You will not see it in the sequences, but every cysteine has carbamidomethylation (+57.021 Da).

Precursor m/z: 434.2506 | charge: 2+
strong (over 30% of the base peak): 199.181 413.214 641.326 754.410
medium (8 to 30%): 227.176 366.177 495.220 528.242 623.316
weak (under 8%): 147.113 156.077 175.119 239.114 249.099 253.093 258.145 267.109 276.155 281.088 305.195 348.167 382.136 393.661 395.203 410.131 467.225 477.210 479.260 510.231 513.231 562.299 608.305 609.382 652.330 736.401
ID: IILDHEK
Certainty: almost certain, 99%
Lower-ranked matches: none
Mass error: +0.6 ppm
Backbone bonds with an ion: 6 of 6
From protein: Arginine--tRNA ligase, cytoplasmic (Rars1, Q9D0I9)
Position in protein: 564-570
Taxon: Mus musculus
Fragment assignments: y5 641.326, a2 199.181, y6 754.410, y3 413.214, int(LDHE) 495.220, y4 528.242, b2 227.176, int(LDH) 366.177, y5-H2O 623.316, int(HE) 267.109, int(DH) 253.093, y2 276.155, y6-H2O 736.401, int(DHE) 382.136, y4-H2O 510.231, y1 147.113, y2-H2O 258.145, int(HE-CO) 239.114, int(HE-H2O) 249.099, y3-H2O 395.203, int(ILDH) 479.260

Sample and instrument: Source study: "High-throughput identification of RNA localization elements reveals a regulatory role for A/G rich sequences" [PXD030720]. In terms of species, the sample is from Mus musculus. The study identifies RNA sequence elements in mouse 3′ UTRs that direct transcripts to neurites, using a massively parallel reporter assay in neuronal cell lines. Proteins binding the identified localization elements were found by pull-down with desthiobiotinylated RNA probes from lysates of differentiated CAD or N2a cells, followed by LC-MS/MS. Proteins were subjected to digestion with trypsin. The spectra were recorded on Q Exactive HF. Note that fragments of known charge are reported as if singly charged.